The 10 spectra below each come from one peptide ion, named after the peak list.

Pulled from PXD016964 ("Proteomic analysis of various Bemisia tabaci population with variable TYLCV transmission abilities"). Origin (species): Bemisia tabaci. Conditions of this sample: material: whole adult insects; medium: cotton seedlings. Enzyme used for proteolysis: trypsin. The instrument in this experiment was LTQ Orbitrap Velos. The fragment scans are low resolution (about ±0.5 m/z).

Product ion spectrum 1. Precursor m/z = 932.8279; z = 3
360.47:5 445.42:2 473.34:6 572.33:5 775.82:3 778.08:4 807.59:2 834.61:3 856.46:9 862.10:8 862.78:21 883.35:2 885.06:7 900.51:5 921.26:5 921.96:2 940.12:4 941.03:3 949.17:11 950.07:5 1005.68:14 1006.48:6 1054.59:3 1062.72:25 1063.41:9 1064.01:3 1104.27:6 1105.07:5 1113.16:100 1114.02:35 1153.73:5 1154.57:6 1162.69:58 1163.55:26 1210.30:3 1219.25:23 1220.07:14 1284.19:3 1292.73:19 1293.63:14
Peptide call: VLFLVTNLQTLFSTEQVFHMETAK
Estimated confidence: 0.90
Organism: Bemisia tabaci
Fragment annotation:
445.42	a4
473.34	b4
572.33	b5
778.08	y13^2
834.61	y14^2
856.46	y22-H2O^3 or y22-NH3^3
885.06	y15^2
900.51	b8
940.12	y16-H2O^2
949.17	y16^2
1005.68	y17^2
1062.72	y18^2
1104.27	y19-H2O^2
1113.16	y19^2
1153.73	y20-H2O^2
1162.69	y20^2
1210.30	y21-H2O^2
1219.25	y21^2
1292.73	y22^2

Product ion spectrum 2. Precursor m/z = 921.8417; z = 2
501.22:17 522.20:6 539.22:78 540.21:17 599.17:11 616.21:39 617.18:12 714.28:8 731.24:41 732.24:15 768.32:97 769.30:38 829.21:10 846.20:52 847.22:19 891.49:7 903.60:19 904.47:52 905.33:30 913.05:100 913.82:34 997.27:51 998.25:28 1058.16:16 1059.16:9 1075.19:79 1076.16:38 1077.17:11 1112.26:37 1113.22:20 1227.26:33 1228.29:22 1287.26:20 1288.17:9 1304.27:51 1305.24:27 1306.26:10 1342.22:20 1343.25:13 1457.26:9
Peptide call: NRDDDDDNDGGDSYNR
Estimated confidence: 0.90
Organism: Bemisia tabaci
Fragment annotation:
501.22	b4
522.20	y4-NH3
539.22	y4
540.21	y4 iso1
599.17	b5-NH3
616.21	b5
617.18	b5 iso1
714.28	b6-NH3
731.24	b6
732.24	b6 iso1
768.32	y7
769.30	y7 iso1
829.21	b7-NH3
846.20	b7
847.22	b7 iso1
913.05	parent-H2O^2
997.27	y9
998.25	y9 iso1
1058.16	b9-NH3
1059.16	b9-NH3 iso1
1075.19	b9
1076.16	b9 iso1
1112.26	y10
1113.22	y10 iso1
1227.26	y11
1228.29	y11 iso1
1287.26	b12-NH3
1288.17	b12-NH3 iso1
1304.27	b12
1305.24	b12 iso1
1342.22	y12
1343.25	y12 iso1
1457.26	y13

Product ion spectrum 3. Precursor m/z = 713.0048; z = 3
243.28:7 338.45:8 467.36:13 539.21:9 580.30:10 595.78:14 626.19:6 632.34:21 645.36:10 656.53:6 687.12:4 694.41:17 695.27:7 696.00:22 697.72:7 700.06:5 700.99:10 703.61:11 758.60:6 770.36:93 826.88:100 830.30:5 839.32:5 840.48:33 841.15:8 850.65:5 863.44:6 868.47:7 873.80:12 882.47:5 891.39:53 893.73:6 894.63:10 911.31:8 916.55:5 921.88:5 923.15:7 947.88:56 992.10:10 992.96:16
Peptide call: EILELC[+45.9877]TVIHDMGQYQAK
Estimated confidence: 0.90
Organism: Bemisia tabaci
Fragment annotation:
243.28	b2
338.45	b3-H2O
467.36	b4-H2O
539.21	y9^2
580.30	b5-H2O
595.78	y10^2
645.36	y11^2
687.12	y12-H2O^2
694.41	y6
695.27	y6 iso1
696.00	y12^2
770.36	y13^2
826.88	y14^2
882.47	y15-H2O^2
891.39	y15^2
947.88	y16^2

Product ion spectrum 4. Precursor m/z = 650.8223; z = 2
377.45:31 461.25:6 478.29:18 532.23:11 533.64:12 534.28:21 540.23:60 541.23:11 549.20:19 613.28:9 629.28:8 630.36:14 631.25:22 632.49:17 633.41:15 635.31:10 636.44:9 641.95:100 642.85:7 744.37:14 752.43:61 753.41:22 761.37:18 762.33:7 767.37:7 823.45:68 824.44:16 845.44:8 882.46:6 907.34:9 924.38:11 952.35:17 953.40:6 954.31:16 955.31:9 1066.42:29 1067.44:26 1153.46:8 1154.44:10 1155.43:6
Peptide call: FSNEAVLYTEK
Estimated confidence: 0.99
Organism: Bemisia tabaci
Fragment annotation:
461.25	b4-NH3
478.29	b4
532.23	b5-NH3
533.64	y9^2
540.23	y4
541.23	y4 iso1
549.20	b5
631.25	b6-NH3
635.31	y5-H2O
641.95	parent-H2O^2
744.37	b7-NH3
752.43	y6
753.41	y6 iso1
761.37	b7
762.33	b7 iso1
823.45	y7
824.44	y7 iso1
907.34	b8-NH3
924.38	b8
952.35	y8
953.40	y8 iso1
1066.42	y9
1153.46	y10
1154.44	b10
1155.43	b10 iso1

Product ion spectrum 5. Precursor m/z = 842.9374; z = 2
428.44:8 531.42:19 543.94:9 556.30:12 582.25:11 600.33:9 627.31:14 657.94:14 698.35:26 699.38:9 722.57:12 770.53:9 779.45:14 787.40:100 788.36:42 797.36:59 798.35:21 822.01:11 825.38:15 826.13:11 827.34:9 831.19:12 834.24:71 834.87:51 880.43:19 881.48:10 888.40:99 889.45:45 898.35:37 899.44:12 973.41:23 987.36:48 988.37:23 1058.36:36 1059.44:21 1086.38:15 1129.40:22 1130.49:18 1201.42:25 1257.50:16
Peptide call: AADGIQAAVTPMVQNAK
Estimated confidence: 0.90
Organism: Bemisia tabaci
Fragment annotation:
556.30	b6
627.31	b7
698.35	b8
699.38	b8 iso1
779.45	b9-H2O
787.40	y7
788.36	y7 iso1
797.36	b9
798.35	b9 iso1
834.24	parent-H2O^2
834.87	parent-NH3^2
880.43	b10-H2O
881.48	b10-H2O iso1
888.40	y8
889.45	y8 iso1
898.35	b10
899.44	b10 iso1
987.36	y9
988.37	y9 iso1
1058.36	y10
1059.44	y10 iso1
1129.40	y11
1130.49	y11 iso1
1257.50	y12

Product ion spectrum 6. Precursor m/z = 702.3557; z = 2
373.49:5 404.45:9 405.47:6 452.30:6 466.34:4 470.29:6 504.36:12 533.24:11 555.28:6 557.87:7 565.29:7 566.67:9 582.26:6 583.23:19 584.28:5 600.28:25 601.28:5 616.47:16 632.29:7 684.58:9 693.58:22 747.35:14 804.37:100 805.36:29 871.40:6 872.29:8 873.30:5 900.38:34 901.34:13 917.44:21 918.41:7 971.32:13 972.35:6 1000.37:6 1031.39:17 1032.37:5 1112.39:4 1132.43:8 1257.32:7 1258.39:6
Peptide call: GDVTNLGDVESAVK
Estimated confidence: 0.99
Organism: Bemisia tabaci
Fragment annotation:
533.24	y5
557.87	y11-H2O^2
566.67	y11^2
582.26	b6-H2O
583.23	b6-NH3
584.28	b6-NH3 iso1
600.28	b6
601.28	b6 iso1
616.47	y12^2
632.29	y6
693.58	parent-H2O^2
747.35	y7
804.37	y8
805.36	y8 iso1
871.40	b9
900.38	y9-NH3
901.34	y9-NH3 iso1
917.44	y9
918.41	y9 iso1
1000.37	b10
1031.39	y10
1032.37	y10 iso1
1132.43	y11

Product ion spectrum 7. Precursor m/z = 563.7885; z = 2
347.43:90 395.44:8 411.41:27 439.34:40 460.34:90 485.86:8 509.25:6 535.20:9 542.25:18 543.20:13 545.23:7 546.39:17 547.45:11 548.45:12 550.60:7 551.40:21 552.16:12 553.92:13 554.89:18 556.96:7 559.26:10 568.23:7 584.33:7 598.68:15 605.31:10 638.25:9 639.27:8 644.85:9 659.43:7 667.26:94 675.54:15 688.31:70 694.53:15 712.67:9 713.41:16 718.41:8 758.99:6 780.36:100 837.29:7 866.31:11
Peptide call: [-17.0265]-QIDVEVIGDR
Estimated confidence: 0.98
Organism: Bemisia tabaci
Fragment annotation:
439.34	b4
460.34	y4
542.25	y5-NH3
554.89	parent-H2O^2
559.26	y5
568.23	b5
667.26	b6
688.31	y6
780.36	b7
837.29	b8

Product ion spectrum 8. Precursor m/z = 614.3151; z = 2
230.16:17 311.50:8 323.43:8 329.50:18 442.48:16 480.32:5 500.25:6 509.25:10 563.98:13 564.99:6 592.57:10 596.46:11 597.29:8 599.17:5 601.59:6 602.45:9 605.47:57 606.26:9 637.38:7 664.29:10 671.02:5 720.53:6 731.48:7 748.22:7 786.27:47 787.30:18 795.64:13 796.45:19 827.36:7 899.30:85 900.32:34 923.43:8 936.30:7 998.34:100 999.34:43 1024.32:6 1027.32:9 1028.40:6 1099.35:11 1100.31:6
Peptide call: TKVIC[+45.9877]QGFTGK
Estimated confidence: 0.99
Fragment annotation:
230.16	b2
442.48	b4
509.25	y5
563.98	y10^2
605.47	parent-H2O^2
637.38	y6
786.27	y7
787.30	y7 iso1
899.30	y8
900.32	y8 iso1
923.43	b8
998.34	y9
999.34	y9 iso1
1024.32	b9

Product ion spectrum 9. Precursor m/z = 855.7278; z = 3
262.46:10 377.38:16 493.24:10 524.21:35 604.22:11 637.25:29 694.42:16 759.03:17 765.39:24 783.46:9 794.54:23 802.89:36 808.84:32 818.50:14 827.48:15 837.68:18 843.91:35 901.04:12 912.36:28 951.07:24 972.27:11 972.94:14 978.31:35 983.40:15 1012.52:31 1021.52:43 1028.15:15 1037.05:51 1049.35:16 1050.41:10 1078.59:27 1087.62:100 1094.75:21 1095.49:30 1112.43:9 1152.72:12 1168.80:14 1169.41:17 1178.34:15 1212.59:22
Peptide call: [+42.0106]-VSYTEDQLAEFQEAFQLFDSR
Estimated confidence: 0.99
Organism: Bemisia tabaci
Fragment annotation:
493.24	b4
524.21	y4
604.22	b5-H2O
637.25	y5
694.42	y11^2
759.03	y12^2
765.39	y6
794.54	y13^2
818.50	b14-H2O^2
827.48	b14^2
901.04	b15^2
912.36	y7
972.94	y16^2
978.31	b8
983.40	y8
1012.52	b17-H2O^2
1021.52	b17^2
1028.15	y17-H2O^2
1037.05	y17^2
1049.35	b9
1050.41	b9 iso1
1078.59	y18-H2O^2
1087.62	y18^2
1095.49	y9-NH3 or b18^2
1112.43	y9
1152.72	b19^2
1169.41	y19^2
1178.34	b10
1212.59	y20^2

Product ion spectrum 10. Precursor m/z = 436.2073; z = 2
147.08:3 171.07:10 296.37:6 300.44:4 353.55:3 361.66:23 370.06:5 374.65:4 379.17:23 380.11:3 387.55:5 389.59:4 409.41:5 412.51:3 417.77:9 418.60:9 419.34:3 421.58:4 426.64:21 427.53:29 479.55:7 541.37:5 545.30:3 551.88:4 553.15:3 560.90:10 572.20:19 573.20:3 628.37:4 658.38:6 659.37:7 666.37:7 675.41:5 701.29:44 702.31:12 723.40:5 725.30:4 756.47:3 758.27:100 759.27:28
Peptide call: IGEYC[+45.9877]IK
Estimated confidence: 0.99
Organism: Bemisia tabaci
Fragment annotation:
147.08	y1
171.07	b2
572.20	y4
573.20	y4 iso1
701.29	y5
702.31	y5 iso1
725.30	b6
758.27	y6
759.27	y6 iso1